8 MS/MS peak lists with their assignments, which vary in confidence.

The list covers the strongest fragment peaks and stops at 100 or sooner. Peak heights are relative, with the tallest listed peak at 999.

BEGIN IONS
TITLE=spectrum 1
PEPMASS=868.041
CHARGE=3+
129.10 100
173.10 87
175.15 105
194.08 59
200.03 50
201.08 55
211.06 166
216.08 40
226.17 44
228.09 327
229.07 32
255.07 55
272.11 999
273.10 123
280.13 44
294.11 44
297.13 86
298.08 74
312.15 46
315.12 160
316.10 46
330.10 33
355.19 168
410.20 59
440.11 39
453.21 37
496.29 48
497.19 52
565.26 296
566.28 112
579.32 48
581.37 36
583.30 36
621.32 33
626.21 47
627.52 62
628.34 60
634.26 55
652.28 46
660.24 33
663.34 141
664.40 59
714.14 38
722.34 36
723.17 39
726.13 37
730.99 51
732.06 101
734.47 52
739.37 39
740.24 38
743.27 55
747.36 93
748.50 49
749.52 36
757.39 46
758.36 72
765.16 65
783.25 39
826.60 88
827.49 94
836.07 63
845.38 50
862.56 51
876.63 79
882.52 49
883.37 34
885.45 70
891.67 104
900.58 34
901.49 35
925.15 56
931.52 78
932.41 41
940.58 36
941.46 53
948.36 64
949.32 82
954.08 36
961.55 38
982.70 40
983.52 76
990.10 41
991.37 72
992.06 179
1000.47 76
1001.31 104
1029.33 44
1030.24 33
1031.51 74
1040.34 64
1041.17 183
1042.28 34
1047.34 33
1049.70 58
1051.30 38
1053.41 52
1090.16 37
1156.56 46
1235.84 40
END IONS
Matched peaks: none made
Leading candidate: no peptide assigned

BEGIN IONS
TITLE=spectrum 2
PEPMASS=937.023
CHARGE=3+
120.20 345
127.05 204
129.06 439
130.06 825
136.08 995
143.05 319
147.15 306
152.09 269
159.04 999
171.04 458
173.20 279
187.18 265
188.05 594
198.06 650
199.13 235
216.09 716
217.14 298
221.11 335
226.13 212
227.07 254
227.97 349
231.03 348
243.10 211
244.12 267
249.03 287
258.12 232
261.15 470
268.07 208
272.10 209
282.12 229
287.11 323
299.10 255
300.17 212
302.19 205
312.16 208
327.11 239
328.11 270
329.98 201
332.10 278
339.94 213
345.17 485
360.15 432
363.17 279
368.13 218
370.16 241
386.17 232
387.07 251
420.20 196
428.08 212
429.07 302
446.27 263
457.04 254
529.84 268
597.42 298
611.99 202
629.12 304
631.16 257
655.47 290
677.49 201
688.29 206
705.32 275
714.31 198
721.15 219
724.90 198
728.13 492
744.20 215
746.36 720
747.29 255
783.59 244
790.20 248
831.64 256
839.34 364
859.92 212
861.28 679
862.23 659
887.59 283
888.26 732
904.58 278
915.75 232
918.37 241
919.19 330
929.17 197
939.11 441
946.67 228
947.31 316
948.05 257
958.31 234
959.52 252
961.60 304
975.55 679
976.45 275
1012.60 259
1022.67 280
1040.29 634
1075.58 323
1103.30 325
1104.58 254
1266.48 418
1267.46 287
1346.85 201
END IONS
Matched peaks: 147.15 = y1 +K | 261.15 = y2 +N | 360.15 = y3 +V | 746.36 = y6 +DRD | 861.28 = y7 +D | 1266.48 = y10 +YEI | 961.60 = y15^2 | 216.09 = b2 +NT | 363.17 = b3 +F | 888.26 = b7 | 918.37 = b14^2 | 129.06 = y1-H2O | 243.10 = y2-H2O | 198.06 = b2-H2O | 790.20 = b7-H3PO4 | 188.05 = a2 | 631.16 = y5 or b10^2 | 904.58 = p-H3PO4^3 | 120.20 = imm. F | 136.08 = imm. Y | 159.04 = imm. W | 747.29 = y6 13C | 1267.46 = y10 13C
Leading candidate: NTFTAWS(+79.97)EEDS(+79.97)DYEIDDRDVNK (70%) / NTFT(+79.97)AWSEEDS(+79.97)DYEIDDRDVNK (20%)
The fragments leave the site open.
Protein's organism: Mus musculus

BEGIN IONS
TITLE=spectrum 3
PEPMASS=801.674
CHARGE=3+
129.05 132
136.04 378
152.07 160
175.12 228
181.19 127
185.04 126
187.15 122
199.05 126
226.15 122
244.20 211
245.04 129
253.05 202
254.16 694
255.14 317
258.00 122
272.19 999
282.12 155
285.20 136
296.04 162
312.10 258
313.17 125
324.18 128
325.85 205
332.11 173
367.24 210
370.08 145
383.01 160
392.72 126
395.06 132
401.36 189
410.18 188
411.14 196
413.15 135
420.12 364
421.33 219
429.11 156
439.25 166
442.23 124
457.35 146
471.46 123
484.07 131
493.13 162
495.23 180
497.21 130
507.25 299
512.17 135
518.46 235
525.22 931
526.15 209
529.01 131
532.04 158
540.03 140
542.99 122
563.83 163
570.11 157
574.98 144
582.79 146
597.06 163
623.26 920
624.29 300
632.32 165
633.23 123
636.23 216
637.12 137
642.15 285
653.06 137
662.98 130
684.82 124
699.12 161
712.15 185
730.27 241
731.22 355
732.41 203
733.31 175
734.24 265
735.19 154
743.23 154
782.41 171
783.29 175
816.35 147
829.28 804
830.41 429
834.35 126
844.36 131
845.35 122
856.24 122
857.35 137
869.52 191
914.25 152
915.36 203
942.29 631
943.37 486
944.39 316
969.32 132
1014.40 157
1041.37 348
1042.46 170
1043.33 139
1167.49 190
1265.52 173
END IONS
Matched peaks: 175.12 = y1 +R | 272.19 = y2 +P | 439.25 = y3 +S(+79.97) | 526.15 = y4 +S | 623.26 = y5 +P | 731.22 = y12^2 | 254.16 = b2 +RP | 730.27 = b6 | 829.28 = b7 +V | 1041.37 = b9 +IV | 525.22 = y5-H3PO4 | 734.24 = y6-NH3 | 782.41 = y7-H3PO4 | 632.32 = b6-H3PO4 | 529.01 = b10-H3PO4^2 | 226.15 = a2 | 624.29 = y5 13C | 735.19 = y6-NH3 13C | 830.41 = b7 13C | 1042.46 = b9 13C
Leading candidate: RPPS(+79.97)PDVIVLS(+79.97)DSEQPSS(+79.97)PR (85%) / RPPS(+79.97)PDVIVLSDS(+79.97)EQPSS(+79.97)PR (5%)
The fragments leave the site open.
Share of listed intensity explained: 35% | Protein's organism: Mus musculus

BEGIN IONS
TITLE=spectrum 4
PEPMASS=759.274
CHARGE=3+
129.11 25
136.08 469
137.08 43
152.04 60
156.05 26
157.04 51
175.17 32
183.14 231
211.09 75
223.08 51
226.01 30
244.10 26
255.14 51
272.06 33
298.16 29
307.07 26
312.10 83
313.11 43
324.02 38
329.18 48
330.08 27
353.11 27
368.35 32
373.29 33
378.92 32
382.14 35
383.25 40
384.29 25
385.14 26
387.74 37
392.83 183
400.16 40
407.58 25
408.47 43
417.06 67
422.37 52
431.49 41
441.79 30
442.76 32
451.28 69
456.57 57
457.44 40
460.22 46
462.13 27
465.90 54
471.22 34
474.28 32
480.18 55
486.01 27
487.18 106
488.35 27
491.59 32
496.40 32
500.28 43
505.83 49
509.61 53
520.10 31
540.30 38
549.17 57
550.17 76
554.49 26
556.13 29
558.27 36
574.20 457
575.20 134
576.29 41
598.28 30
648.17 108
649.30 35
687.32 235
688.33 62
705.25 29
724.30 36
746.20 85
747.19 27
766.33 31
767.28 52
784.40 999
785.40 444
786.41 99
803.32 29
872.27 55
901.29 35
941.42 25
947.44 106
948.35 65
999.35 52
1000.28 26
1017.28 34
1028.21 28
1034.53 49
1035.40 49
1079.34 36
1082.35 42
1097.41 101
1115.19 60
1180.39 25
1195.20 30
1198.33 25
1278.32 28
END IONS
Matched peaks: 175.17 = y1 +R | 272.06 = y2 +P | 329.18 = y3 +G | 400.16 = y4 +A | 487.18 = y5 +S | 574.20 = y6 +S | 687.32 = y7 +I | 784.40 = y8 +P | 392.83 = y8^2 | 947.44 = y9 +Y | 1034.53 = y10 +S | 244.10 = b2 +SR | 255.14 = y2-NH3 | 312.10 = y3-NH3 | 382.14 = y4-H2O | 480.18 = b4-H3PO4 | 324.02 = b5-H3PO4^2 | 746.20 = b6-H3PO4 or b13-H3PO4^2 | 136.08 = imm. Y | 488.35 = y5 13C | 575.20 = y6 13C | 785.40 = y8 13C | 948.35 = y9 13C
Leading candidate: SRS(+79.97)S(+79.97)S(+79.97)VGS(+79.97)SSSYPISSAGPR (60%) / S(+79.97)RSS(+79.97)S(+79.97)VGS(+79.97)SSSYPISSAGPR (15%) / S(+79.97)RS(+79.97)SS(+79.97)VGSSS(+79.97)SYPISSAGPR (5%) / S(+79.97)RS(+79.97)SS(+79.97)VGS(+79.97)SSSYPISSAGPR (5%)
The fragments leave the site open.
Protein's organism: Mus musculus

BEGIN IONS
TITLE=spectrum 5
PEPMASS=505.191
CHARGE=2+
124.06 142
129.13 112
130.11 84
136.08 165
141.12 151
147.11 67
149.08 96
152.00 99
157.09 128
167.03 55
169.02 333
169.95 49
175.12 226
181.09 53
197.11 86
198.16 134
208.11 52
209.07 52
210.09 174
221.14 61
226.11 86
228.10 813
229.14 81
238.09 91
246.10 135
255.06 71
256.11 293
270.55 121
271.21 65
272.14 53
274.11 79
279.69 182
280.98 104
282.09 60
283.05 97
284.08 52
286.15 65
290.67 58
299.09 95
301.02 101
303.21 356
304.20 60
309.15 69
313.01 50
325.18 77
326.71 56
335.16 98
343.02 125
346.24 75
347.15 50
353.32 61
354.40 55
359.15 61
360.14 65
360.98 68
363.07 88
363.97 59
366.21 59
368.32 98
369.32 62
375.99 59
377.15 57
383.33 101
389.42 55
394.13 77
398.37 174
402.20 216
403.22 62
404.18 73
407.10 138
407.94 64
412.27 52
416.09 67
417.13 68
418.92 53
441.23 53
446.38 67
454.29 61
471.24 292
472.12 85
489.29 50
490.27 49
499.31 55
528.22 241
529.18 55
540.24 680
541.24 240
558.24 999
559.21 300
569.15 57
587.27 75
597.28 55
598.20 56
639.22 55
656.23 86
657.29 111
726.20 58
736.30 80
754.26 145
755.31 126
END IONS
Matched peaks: 175.12 = y1 +R | 246.10 = y2 +A | 303.21 = y3 +G | 402.20 = y4 +V | 569.15 = y5 +S(+79.97) | 656.23 = y6 +S | 755.31 = y7 +V | 255.06 = b2 +SS(+79.97) | 228.10 = y2-H2O | 286.15 = y3-NH3 | 471.24 = y5-H3PO4 | 558.24 = y6-H3PO4 | 639.22 = y6-NH3 | 657.29 = y7-H3PO4 | 256.11 = b3-H3PO4 | 157.09 = y1-H2O or b2-H3PO4 | 403.22 = y4 13C | 472.12 = y5-H3PO4 13C | 559.21 = y6-H3PO4 13C
Leading candidate: SS(+79.97)VSS(+79.97)VGAR (60%) / S(+79.97)SVSS(+79.97)VGAR (35%)
The fragments leave the site open.
Protein's organism: Mus musculus

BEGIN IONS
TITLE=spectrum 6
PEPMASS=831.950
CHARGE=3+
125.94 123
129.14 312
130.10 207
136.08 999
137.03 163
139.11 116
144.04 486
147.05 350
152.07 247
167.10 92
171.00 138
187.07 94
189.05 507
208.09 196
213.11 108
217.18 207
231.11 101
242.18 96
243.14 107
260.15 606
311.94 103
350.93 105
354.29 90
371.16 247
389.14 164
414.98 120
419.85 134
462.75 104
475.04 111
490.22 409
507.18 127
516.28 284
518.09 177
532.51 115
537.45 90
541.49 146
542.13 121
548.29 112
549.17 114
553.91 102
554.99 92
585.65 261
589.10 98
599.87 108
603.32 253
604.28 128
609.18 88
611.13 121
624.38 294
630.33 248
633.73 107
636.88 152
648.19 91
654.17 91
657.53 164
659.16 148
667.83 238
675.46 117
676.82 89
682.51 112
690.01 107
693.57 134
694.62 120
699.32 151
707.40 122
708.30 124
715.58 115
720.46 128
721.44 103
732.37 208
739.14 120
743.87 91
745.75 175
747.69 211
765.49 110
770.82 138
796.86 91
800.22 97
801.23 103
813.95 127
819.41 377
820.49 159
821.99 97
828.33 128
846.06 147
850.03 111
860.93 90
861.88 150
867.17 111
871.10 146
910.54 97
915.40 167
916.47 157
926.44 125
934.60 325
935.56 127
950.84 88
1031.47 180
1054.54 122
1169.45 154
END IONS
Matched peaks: 147.05 = y1 +K | 260.15 = y2 +L | 389.14 = y3 +E | 490.22 = y4 +T | 603.32 = y5 +I | 732.37 = y6 +E | 819.41 = y7 +S | 934.60 = y8 +D | 1031.47 = y9 +P | 129.14 = y1-H2O | 242.18 = y2-H2O | 243.14 = y2-NH3 | 371.16 = y3-H2O | 800.22 = b6-H2O | 801.23 = b6-NH3 | 189.05 = a2 | 599.87 = y10^2 or b10-H3PO4^2 | 136.08 = imm. Y | 604.28 = y5 13C | 820.49 = y7 13C | 935.56 = y8 13C
Leading candidate: DTYS(+79.97)DRS(+79.97)GS(+79.97)SS(+79.97)PDSEITELK (20%) / DTYS(+79.97)DRSGS(+79.97)S(+79.97)S(+79.97)PDSEITELK (20%) / DTYS(+79.97)DRS(+79.97)GSS(+79.97)S(+79.97)PDSEITELK (15%) / DTYSDRS(+79.97)GS(+79.97)S(+79.97)S(+79.97)PDSEITELK (10%) / something else (35%)
The fragments leave the site open.

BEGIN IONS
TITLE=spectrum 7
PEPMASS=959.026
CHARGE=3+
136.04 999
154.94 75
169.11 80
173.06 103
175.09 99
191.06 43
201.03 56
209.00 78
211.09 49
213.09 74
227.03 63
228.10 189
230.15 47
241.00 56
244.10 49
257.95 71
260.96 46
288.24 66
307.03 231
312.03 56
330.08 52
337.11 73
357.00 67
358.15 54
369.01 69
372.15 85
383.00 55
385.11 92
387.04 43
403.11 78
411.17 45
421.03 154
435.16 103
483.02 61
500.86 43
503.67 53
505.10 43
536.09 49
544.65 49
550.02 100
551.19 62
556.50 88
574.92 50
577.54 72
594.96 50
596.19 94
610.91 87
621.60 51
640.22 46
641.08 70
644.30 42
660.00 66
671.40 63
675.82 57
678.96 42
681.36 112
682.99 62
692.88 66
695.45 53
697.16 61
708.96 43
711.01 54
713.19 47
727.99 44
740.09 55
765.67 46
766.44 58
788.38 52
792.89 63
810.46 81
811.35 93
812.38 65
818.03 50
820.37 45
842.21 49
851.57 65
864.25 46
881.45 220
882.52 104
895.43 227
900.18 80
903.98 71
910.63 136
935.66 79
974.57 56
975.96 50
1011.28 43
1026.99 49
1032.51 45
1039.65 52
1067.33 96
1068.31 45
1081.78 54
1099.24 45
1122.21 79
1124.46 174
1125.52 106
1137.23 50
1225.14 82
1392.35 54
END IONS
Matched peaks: 175.09 = y1 +R | 288.24 = y2 +L | 435.16 = y3 +F | 550.02 = y4 +D | 681.36 = y5 +M | 810.46 = y6 +E | 881.45 = y7 +A | 1067.33 = y9 +GE | 1124.46 = y10 +G | 228.10 = b2 +VQ | 357.00 = b3 +E | 671.40 = b6 +AQD | 211.09 = b2-NH3 | 411.17 = b4-NH3 | 882.52 = y7 13C | 1068.31 = y9 13C | 1125.52 = y10 13C
Leading candidate: VQEAQDS(+79.97)DS(+79.97)DTEGGATGGEAEMDFLR (35%) / VQEAQDS(+79.97)DSDTEGGAT(+79.97)GGEAEMDFLR (20%) / VQEAQDSDS(+79.97)DTEGGAT(+79.97)GGEAEMDFLR (15%) / VQEAQDS(+79.97)DSDT(+79.97)EGGATGGEAEMDFLR (10%) / something else (20%)
The fragments leave the site open.

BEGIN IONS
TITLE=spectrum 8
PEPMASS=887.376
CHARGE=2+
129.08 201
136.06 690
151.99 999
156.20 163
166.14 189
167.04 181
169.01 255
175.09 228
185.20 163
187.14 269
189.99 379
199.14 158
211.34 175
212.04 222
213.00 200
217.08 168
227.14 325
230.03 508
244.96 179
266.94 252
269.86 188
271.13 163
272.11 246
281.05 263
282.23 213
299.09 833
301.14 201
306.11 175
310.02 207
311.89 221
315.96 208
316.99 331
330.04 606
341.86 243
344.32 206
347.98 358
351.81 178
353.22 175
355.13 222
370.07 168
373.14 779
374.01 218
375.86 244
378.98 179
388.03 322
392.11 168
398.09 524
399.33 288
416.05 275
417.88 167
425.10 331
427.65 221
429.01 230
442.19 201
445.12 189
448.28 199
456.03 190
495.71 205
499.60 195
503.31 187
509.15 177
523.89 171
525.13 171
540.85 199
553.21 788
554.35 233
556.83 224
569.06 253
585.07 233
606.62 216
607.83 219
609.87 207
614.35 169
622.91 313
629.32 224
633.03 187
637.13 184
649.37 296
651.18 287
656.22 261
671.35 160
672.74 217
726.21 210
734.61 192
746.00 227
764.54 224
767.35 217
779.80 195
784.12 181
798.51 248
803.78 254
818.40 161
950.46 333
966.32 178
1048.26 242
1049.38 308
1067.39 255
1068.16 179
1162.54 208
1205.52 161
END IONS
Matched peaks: 175.09 = y1 +R | 373.14 = y3 +PT | 651.18 = y5 +PT(+79.97) | 230.03 = b2 +ND | 316.99 = b3 +S | 416.05 = b4 +V | 355.13 = y3-H2O | 553.21 = y5-H3PO4 | 1048.26 = y9-H3PO4 | 212.04 = b2-H2O | 299.09 = b3-H2O | 398.09 = b4-H2O | 374.01 = y3 13C | 554.35 = y5-H3PO4 13C
Leading candidate: NDSVIVADQT(+79.97)PT(+79.97)PTR (95%)
Share of listed intensity explained: 22% | Protein's organism: Mus musculus

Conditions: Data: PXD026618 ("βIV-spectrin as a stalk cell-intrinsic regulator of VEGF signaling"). Species of origin: Mus musculus. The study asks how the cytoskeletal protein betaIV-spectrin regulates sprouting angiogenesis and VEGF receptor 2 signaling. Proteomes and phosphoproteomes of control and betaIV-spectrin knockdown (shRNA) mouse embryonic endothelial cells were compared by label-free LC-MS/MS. Tandem mass spectra were obtained on Orbitrap Fusion Lumos. Expect fragment mass errors of up to 0.5 m/z.